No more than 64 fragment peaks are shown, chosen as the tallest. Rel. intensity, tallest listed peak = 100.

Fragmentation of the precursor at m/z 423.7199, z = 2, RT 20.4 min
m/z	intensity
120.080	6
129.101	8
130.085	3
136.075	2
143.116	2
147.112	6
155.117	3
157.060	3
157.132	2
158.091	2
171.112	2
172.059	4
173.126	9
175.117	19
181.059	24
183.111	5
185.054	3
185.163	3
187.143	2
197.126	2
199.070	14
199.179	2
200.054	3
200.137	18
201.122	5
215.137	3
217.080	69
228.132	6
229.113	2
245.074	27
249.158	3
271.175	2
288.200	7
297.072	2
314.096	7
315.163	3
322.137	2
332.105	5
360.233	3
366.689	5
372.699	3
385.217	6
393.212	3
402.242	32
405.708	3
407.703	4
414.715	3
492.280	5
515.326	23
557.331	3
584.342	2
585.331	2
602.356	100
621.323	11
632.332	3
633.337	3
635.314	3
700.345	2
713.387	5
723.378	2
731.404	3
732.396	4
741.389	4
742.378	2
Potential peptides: {"DESINIR": "99%"}
Mods: none | Molecular formula: C34H59N11O14 | Calculated monoisotopic mass: 845.4243 Da | Explained intensity: 68% | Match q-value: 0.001 | Measured neutral mass: 845.425 Da | Order not fixed by the main ion series: none
Peak annotations:
  175.117 y1
  288.200 y2
  402.242 y3
  515.326 y4
  602.356 y5
  731.404 y6
  245.074 b2
  332.105 b3
  158.091 y1-NH3
  271.175 y2-NH3
  385.217 y3-NH3
  584.342 y5-H2O
  585.331 y5-NH3
  713.387 y6-H2O
  314.096 b3-H2O
  217.080 a2
  414.715 precursor-H2O++
  173.126 internal SI-CO
  183.111 internal SI-H2O
  200.137 internal IN-CO
  201.122 internal SI
  228.132 internal IN
  315.163 internal SIN

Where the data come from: Protein cleavage by trypsin. MS instrument: Orbitrap Exploris 480 | fragmentation: HCD.